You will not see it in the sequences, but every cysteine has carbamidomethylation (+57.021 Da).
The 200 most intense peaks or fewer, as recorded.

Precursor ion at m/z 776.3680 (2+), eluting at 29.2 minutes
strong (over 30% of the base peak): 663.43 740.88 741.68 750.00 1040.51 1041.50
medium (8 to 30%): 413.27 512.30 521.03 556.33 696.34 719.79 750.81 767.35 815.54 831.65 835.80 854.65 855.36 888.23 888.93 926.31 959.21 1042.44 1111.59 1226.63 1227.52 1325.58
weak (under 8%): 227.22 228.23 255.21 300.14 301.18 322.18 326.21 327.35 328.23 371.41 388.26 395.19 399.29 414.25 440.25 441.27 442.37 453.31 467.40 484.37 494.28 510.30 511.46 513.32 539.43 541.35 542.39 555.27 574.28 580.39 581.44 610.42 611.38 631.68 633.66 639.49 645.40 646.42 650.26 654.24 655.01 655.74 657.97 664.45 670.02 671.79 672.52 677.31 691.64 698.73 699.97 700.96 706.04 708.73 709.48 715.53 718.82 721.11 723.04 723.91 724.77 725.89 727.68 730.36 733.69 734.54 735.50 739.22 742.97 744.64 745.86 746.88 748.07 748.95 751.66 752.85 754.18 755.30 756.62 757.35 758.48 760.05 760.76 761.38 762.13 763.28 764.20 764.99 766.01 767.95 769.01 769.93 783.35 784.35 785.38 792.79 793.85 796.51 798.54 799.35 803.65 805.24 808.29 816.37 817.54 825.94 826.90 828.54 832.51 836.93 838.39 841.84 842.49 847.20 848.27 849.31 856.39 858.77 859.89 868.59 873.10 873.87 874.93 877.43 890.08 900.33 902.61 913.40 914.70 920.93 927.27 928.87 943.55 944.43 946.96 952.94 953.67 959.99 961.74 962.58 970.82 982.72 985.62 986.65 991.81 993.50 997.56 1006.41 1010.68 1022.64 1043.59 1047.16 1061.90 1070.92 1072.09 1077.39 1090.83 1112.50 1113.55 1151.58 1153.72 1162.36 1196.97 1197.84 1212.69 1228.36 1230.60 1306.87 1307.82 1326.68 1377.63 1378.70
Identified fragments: b2 at 227.22, y2 at 322.18, b3 at 326.21, a4 at 413.27, b4 at 441.27, b4 isotope at 442.37, a5 at 484.37, b5-H2O at 494.28, y4 at 510.30, y4 isotope at 511.46, b5 at 512.30, b5 isotope at 513.32, y9^2+ at 521.03, y10^2+ at 556.33, y12^2+ at 663.43, y6 at 696.34, y13^2+ at 719.79, precursor-H2O^2+ at 767.35, y7 at 783.35, b9 at 913.40, y8-NH3 at 926.31, y8-NH3 isotope at 927.27, y8 at 943.55, y8 isotope at 944.43, y9 at 1040.51, y9 isotope at 1041.50, y10 at 1111.59, y10 isotope at 1112.50, y11 at 1226.63, y11 isotope at 1227.52, b12 at 1230.60, y12 at 1325.58, y12 isotope at 1326.68
Top candidate: ILVDAPCSGEGMFR
Confidence in the match: high
Modifications: only the fixed ones
Error: -0.4 ppm
Explained intensity: 37%
Cleavages seen: 11 of 13
Neutral mass: 1550.721 Da
Order not fixed by the main ion series: G11-M12, F13-R14

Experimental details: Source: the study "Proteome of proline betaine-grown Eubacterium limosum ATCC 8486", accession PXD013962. The origin of the sample is Eubacterium limosum. Conditions of this sample: strain: ATCC 8486; material: cells; medium: defined medium with 50 mM proline betaine; treatment: growth substrate proline betaine. The digesting enzyme was trypsin. For these measurements the instrument was Orbitrap Fusion. Fragment masses are of low resolution, good to about 0.5 m/z.